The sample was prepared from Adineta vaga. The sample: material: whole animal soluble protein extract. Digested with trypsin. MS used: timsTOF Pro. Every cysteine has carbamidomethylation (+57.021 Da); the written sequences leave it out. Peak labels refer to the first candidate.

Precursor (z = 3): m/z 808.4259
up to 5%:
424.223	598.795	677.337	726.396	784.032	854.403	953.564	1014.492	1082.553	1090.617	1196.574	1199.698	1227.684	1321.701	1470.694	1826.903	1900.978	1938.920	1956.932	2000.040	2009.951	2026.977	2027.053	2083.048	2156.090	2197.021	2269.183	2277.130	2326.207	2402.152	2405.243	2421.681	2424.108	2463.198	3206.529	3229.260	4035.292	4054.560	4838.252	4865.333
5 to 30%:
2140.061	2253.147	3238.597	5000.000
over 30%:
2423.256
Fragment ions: 424.223 is y3 +YNK, 1196.574 is y9, 598.795 is y9^2, 1470.694 is y11 +HH, 1826.903 is y14 +KLD, 2026.977 is y16 +AE, 2140.061 is y17 +L, 2253.147 is y18 +L, 953.564 is b9, 1090.617 is b10 +H, 1227.684 is b11 +H, 1900.978 is b16, 2000.040 is b17 +V, 2277.130 is b19 +YN, 1938.920 is y15-NH3, 2009.951 is y16-NH3, 1199.698 is a11, 2423.256 is parent
Peptide: VALLAEKLDHHPEWFNVYNK
Match confidence: 99%
Modified residues: none | Calculated monoisotopic mass: 2422.2434 Da | Precursor error: +5.2 ppm | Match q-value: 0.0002 | Residues the ladder does not order: V1-A2, A5-E6, K7-D9, P12-N16, Y18-N19